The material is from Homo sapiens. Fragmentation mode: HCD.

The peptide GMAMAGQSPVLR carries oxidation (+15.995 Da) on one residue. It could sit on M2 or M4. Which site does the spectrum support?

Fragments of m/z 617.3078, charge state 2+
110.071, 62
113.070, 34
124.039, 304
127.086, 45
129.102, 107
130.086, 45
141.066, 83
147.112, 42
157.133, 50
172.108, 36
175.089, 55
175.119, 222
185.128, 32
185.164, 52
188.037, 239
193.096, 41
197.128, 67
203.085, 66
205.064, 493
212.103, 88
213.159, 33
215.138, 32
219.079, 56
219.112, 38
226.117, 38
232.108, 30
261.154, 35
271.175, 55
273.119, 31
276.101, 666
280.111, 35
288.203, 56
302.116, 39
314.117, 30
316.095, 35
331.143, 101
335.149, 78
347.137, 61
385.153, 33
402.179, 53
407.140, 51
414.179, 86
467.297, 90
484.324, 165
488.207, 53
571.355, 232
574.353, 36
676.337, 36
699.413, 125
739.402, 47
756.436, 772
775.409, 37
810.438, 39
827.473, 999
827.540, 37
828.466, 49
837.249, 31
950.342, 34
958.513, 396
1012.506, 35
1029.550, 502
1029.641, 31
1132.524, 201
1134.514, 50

The modified site is M2, giving GM(+15.99)AMAGQSPVLR. A modification at M2 accounts for b2 at 205.064, b3 at 276.101 and y10 at 1029.550, whereas one at M4 does not.

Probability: 99%
Annotated peaks:
175.12 y1
288.20 y2
484.32 y4
571.36 y5
699.41 y6
756.44 y7
827.47 y8
958.51 y9
1029.55 y10
205.06 b2
276.10 b3
407.14 b4
271.18 y2-NH3
467.30 y4-NH3
739.40 y7-NH3
810.44 y8-NH3
141.07 b2-CH4SO
212.10 b3-CH4SO
414.18 b5-CH4SO
175.09 int AM-CO
185.16 int VL-CO
197.13 int PV
203.09 int AM
213.16 int VL
219.08 int M(+15.99)A
273.12 int GQS
331.14 int AMAG